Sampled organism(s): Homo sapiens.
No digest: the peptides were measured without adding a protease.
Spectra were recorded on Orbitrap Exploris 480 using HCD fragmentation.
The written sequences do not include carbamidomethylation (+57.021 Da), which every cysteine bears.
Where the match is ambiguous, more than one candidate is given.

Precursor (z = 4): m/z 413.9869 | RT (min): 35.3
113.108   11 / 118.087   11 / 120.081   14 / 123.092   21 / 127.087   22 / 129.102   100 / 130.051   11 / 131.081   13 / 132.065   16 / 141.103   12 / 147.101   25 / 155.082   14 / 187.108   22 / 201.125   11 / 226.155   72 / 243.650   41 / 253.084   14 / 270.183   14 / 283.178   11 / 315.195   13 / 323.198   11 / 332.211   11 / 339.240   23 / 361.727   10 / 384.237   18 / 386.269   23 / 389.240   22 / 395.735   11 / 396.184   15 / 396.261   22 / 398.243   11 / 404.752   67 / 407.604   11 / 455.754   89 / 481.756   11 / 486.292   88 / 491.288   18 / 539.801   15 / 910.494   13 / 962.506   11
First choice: GPKIKGDVDVSAPKLE
Conf.: probable, 90%
Other possibilities: none close
Modifications: none
Calculated monoisotopic mass: 1651.9145 Da
Matched intensity: 40%
Cleavages seen: 7 of 15
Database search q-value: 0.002
Protein: Neuroblast differentiation-associated protein AHNAK (AHNAK, Q09666)
Residues: 2323-2338
Protein's organism: Homo sapiens
Precursor neutral mass: 1651.918 Da
Peak annotations: b9++ 455.75, y4+ 486.29, y4++ 243.65, int(PKI) 339.24, b4+ 396.26, a2+ 127.09, y3+ 389.24, b11-H2O++ 539.80, b2+ 155.08, b9+ 910.49, b8++ 398.24, y1-H2O+ 130.05, b3+ 283.18